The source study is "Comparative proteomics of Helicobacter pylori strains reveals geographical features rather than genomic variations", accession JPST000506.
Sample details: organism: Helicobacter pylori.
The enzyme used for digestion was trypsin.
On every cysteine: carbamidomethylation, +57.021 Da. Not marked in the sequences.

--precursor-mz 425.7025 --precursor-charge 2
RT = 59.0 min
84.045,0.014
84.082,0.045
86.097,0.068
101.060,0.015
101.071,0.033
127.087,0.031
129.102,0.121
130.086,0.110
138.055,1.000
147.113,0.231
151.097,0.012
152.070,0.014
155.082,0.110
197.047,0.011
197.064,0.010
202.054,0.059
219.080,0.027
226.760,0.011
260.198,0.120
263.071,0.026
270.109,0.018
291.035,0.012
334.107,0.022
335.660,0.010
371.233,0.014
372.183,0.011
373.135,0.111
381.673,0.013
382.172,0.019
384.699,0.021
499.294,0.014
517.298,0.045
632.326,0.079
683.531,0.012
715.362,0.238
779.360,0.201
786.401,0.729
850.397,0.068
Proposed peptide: AM[Oxidation]DEQIK 0.50 or AM[Oxidation]DEQLK 0.50
Observed mass: 849.390 Da
Assigned peaks under the best match:
- 147.113: y1
- 260.198: y2
- 517.298: y4
- 632.326: y5
- 779.360: y6
- 219.080: b2
- 334.107: b3
- 129.102: y1-H2O
- 130.086: y1-NH3
- 371.233: y3-NH3
- 715.362: y6-CH4SO
- 381.673: y6-NH3^2
- 155.082: b2-CH4SO
- 270.109: b3-CH4SO
- 850.397: precursor
- 373.135: int DEQ
- 84.045: E-H2O immonium
- 84.082: K-NH3 immonium
- 86.097: L/I immonium
- 101.071: Q immonium